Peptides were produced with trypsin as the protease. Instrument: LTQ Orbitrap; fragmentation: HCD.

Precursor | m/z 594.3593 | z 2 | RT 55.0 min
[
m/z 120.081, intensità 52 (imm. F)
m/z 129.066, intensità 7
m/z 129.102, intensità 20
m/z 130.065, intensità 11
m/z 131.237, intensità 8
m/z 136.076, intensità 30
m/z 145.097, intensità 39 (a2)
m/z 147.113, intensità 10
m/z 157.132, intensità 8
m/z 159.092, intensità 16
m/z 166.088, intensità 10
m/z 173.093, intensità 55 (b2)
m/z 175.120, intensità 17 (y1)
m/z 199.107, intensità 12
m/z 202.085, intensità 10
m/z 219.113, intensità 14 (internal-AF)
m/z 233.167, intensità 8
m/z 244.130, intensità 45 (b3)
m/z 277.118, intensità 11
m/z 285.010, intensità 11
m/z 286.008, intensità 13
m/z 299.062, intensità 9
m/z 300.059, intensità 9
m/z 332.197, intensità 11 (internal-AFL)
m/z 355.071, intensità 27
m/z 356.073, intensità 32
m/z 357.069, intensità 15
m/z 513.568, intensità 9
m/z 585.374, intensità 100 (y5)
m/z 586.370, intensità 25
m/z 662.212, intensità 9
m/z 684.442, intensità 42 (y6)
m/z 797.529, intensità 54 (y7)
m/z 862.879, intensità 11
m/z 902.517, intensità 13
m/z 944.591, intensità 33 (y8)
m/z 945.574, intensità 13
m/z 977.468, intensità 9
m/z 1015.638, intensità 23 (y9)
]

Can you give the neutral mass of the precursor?
First m/z − 1.00728, then × 2: 1186.704 Da.

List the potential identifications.
TAAFLVPILSR
Estimated confidence: 99%

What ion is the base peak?
The peak at m/z 585.374 belongs to y5, i.e. the last 5 residues (PILSR), charge 1+.

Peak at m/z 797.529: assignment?
The peak at m/z 797.529 comes from y7, that is, the last 7 residues (LVPILSR), charge 1+.

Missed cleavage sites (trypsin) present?
Missed cleavages: none.

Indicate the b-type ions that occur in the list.
b2 and b3.